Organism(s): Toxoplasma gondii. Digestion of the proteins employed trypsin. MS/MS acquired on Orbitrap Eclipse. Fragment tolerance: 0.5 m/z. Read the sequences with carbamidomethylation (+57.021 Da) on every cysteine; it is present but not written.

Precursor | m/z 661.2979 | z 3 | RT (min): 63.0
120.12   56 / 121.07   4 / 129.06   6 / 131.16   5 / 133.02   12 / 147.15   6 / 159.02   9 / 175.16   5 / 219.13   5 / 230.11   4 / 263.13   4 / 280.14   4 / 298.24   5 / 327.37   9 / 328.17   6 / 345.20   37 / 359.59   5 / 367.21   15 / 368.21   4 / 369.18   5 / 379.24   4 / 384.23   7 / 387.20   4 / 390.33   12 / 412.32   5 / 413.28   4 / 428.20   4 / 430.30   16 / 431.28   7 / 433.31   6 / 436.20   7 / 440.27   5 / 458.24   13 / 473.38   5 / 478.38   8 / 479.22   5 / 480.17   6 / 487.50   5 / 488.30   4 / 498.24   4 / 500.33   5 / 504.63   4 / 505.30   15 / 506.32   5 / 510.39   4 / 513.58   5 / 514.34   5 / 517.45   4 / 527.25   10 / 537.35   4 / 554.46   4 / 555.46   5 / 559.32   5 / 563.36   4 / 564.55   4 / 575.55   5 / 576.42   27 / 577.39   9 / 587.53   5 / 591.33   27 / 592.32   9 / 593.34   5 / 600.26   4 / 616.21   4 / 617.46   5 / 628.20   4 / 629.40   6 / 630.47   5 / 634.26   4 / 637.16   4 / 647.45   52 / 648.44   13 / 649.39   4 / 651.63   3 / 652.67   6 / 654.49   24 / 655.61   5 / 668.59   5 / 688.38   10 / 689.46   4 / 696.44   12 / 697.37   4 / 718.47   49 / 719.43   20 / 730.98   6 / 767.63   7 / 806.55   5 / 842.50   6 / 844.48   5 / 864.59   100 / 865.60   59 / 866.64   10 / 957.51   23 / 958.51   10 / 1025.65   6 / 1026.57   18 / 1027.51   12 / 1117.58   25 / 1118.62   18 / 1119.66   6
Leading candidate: IPGYCPPGDCFAAADGSVK (0.99)
Mods: only the fixed ones
Error: +0.4 ppm
Taxon: Toxoplasma gondii
Neutral mass: 1980.872 Da
Labelled peaks: y1 147.15 | y4 390.33 | y5 505.30 | y6 576.42 | y7 647.45 | y8 718.47 | y9++ 433.31 | y10 1025.65 | y14++ 696.44 | b5 591.33 | b6 688.38 | b8 842.50 | b9 957.51 | b10 1117.58 | y7-H2O 629.40 | F immonium 120.12 | y5 M+1 506.32 | y6 M+1 577.39 | b5 M+1 592.32 | y7 M+1 648.44 | b6 M+1 689.46 | y8 M+1 719.43 | b9 M+1 958.51 | b10 M+1 1118.62